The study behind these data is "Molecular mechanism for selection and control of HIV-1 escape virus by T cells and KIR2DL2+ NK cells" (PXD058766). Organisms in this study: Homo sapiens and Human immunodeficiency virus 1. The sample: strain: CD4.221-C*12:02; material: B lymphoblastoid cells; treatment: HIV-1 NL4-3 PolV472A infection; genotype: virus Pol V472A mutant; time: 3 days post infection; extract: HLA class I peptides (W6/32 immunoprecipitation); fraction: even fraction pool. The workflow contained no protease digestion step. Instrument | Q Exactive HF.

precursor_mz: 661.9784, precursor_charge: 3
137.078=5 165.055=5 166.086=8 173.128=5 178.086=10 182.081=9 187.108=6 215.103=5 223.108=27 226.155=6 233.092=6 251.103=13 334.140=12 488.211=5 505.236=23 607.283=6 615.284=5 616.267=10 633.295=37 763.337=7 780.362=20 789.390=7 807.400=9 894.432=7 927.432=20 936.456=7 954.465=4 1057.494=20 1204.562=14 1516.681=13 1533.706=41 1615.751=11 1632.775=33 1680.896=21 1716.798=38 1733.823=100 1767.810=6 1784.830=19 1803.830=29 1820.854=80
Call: YSTVFRSTDFFQSREN
Assignment confidence: 99%
Mods: none; Mass error: +0.6 ppm; Explained intensity: 80%; Cleavages seen: 8 of 15; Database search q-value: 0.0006; Species: Homo sapiens; Precursor neutral mass: 1982.913 Da
Assigned peaks:
137.078=5(unknown) 165.055=5(unknown) 166.086=8(unknown) 173.128=5(unknown) 178.086=10(unknown) 182.081=9(unknown) 187.108=6(unknown) 215.103=5(unknown) 223.108=27(a2) 226.155=6(unknown) 233.092=6(b2-H2O) 251.103=13(b2) 334.140=12(b3-H2O) 488.211=5(y4-NH3) 505.236=23(y4) 607.283=6(unknown) 615.284=5(y5-H2O) 616.267=10(y5-NH3) 633.295=37(y5) 763.337=7(y6-NH3) 780.362=20(y6) 789.390=7(unknown) 807.400=9(unknown) 894.432=7(unknown) 927.432=20(y7) 936.456=7(unknown) 954.465=4(unknown) 1057.494=20(b9) 1204.562=14(b10) 1516.681=13(y12-NH3) 1533.706=41(y12) 1615.751=11(y13-NH3) 1632.775=33(y13) 1680.896=21(unknown) 1716.798=38(y14-NH3) 1733.823=100(y14) 1767.810=6(unknown) 1784.830=19(unknown) 1803.830=29(y15-NH3) 1820.854=80(y15)